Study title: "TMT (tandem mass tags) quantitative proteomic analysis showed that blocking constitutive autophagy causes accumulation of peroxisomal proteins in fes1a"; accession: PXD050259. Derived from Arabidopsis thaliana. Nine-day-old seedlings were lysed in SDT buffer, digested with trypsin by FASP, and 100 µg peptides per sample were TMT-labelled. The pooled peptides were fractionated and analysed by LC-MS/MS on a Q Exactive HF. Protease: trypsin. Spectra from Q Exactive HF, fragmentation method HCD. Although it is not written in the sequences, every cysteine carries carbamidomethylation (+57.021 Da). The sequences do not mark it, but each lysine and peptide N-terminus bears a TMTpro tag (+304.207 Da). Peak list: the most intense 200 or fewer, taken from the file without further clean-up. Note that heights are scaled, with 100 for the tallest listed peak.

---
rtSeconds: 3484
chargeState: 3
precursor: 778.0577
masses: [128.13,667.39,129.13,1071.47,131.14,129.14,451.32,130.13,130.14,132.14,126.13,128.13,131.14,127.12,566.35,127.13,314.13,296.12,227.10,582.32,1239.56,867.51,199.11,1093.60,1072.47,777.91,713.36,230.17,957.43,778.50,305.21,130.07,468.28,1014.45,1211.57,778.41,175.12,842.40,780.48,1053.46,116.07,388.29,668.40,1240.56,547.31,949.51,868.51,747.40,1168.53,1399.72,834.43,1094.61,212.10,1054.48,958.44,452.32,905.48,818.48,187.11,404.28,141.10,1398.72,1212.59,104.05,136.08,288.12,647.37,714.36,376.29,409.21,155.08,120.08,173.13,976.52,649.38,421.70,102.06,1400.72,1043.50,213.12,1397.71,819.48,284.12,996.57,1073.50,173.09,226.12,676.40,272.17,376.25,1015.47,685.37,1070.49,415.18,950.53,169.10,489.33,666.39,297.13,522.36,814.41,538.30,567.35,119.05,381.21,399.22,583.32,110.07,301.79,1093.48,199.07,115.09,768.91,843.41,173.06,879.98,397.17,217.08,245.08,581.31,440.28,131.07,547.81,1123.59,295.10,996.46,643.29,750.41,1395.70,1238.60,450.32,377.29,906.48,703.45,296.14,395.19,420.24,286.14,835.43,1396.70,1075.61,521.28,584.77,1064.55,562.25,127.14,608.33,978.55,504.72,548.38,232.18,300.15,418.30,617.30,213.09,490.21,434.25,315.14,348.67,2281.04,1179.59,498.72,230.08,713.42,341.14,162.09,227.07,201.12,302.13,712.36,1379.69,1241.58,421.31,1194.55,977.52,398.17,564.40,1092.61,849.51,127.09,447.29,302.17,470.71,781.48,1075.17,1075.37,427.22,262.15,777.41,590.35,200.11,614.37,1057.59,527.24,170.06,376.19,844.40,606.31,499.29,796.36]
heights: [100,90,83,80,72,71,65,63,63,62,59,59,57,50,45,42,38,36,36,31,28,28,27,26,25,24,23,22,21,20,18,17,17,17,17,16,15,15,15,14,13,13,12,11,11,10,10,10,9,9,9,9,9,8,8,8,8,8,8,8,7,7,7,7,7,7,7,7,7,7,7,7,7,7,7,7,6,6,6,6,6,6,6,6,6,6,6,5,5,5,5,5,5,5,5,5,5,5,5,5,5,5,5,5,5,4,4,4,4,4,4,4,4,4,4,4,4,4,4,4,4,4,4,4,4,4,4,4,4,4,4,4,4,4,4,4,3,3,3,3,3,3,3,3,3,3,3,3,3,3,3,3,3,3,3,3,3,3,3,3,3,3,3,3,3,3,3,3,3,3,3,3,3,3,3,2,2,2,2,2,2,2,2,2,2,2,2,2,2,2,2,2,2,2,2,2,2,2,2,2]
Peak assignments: reporter (128.13), y3 (667.39), reporter (129.13), b7 (1071.47), reporter (131.14), reporter (129.14), y1 (451.32), reporter (130.13), reporter (130.14), reporter (132.14), reporter (126.13), reporter (128.13), reporter (131.14), reporter (127.12), y2 (566.35), reporter (127.13), internal PES (314.13), internal PES-H2O (296.12), internal PE (227.10), b2 (582.32), b9 (1239.56), y5 (867.51), internal PE-CO (199.11), y7 (1093.60), b7 isotope (1072.47), b3 (713.36), b5 (957.43), cleaved tag (305.21), b1 (468.28), b6 (1014.45), a9 (1211.57), b4 (842.40), y4 (780.48), b7-H2O (1053.46), y3 isotope (668.40), b9 isotope (1240.56), y7++ (547.31), y5 isotope (868.51), b8 (1168.53), y7 isotope (1094.61), internal GGP (212.10), b5 isotope (958.44), y1 isotope (452.32), internal PA-CO (141.10), M immonium (104.05), Y immonium (136.08), b3 isotope (714.36), internal GP (155.08), internal SI-CO (173.13), y3-H2O (649.38), E immonium (102.06), internal GPA (226.12), a3 (685.37), internal PA (169.10), internal PES-H2O isotope (297.13), a4 (814.41), y7-H2O++ (538.30), y2 isotope (567.35), b2 isotope (583.32), internal ES-H2O (199.07), b4 isotope (843.41), internal N[+0.9840]G (173.06), internal ES (217.08), internal EN[+0.9840] (245.08), a1 (440.28), y7++ isotope (547.81), internal PESITD (643.29), internal PAPE (395.19), reporter (127.14), y5++ (434.25), internal PES isotope (315.14), internal N[+0.9840]GG (230.08), internal EN[+0.9840]-H2O (227.07), internal SI (201.12), y5-H2O (849.51), internal GP-CO (127.09), internal SIT (302.17), y4 isotope (781.48), internal PESI (427.22), internal PE-CO isotope (200.11)
Possible sequences:
  YNMEN[+0.9840]GGPAPESITDK, probability 0.99
PTMs: deamidation on N5
Molecular formula: C88[13C]14H160N20[15N]4O35S
Calculated monoisotopic mass: 2331.1550 Da
Precursor mass error: -1.6 ppm
Share of listed intensity explained: 74%
Cleavages seen: 14 of 15
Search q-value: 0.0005
Precursor neutral mass: 2331.151 Da